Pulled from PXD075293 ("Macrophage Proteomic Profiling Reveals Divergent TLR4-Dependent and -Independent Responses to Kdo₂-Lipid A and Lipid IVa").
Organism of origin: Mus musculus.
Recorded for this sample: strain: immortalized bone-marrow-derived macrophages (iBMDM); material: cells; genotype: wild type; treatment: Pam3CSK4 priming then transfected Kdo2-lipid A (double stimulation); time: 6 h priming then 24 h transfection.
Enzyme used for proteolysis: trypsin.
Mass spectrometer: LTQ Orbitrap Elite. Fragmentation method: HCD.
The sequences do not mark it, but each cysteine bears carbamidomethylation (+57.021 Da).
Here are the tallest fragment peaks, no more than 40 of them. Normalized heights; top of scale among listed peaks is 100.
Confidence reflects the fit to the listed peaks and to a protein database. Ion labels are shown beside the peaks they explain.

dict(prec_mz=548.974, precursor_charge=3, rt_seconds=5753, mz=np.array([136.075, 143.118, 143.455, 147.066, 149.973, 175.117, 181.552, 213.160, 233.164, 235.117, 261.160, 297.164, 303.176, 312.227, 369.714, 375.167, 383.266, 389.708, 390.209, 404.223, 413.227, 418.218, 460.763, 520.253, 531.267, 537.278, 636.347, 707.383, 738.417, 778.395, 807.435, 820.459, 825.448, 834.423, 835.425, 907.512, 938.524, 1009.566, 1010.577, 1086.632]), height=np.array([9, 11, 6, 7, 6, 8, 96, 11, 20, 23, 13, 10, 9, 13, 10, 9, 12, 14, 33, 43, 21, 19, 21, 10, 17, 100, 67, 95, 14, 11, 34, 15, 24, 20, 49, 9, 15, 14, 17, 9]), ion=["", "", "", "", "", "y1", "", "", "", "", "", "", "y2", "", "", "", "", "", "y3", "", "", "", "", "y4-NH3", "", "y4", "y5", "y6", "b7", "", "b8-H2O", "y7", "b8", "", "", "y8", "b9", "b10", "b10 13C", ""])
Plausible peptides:
1. VPVSVQQSLAVFSQR | near certain, 99%
Theoretical neutral mass: 1643.8995 Da
Backbone bonds with an ion: 8 of 14
Neutral mass: 1643.900 Da
Cleavage: one end was not made by the enzyme
Order not shown by the fragments: V1-Q7